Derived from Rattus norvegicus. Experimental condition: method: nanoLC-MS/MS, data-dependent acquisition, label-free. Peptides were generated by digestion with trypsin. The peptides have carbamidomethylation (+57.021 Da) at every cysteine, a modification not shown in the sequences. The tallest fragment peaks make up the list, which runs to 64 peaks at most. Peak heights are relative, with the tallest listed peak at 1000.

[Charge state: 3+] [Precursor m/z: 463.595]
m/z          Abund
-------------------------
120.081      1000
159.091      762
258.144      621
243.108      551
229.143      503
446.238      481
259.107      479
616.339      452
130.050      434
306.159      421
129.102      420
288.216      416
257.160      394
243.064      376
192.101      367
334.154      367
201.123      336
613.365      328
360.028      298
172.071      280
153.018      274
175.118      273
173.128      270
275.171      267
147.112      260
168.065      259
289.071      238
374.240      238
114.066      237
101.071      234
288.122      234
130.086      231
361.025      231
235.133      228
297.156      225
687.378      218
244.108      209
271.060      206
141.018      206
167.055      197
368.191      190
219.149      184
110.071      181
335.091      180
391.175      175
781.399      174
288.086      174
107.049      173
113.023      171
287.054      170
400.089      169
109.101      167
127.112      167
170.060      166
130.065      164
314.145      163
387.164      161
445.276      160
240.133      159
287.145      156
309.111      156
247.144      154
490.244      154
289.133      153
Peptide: WFVVGLAGNAVQK
ID confidence: 99%
Modified residues: none; Theoretical neutral mass: 1387.7612 Da; Matched intensity: 37%; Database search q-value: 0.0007; Species: Rattus norvegicus
Matched peaks: 120.081 [immonium F]; 159.091 [immonium W]; 258.144 [y2-NH3]; 243.108 [int AGN]; 616.339 [y6]; 306.159 [a2]; 129.102 [y1-H2O]; 257.160 [y2-H2O]; 334.154 [b2]; 275.171 [y2]; 147.112 [y1]; 374.240 [y3]; 101.071 [immonium Q]; 130.086 [y1-NH3]; 687.378 [y7]; 314.145 [int AGNA]; 445.276 [y4]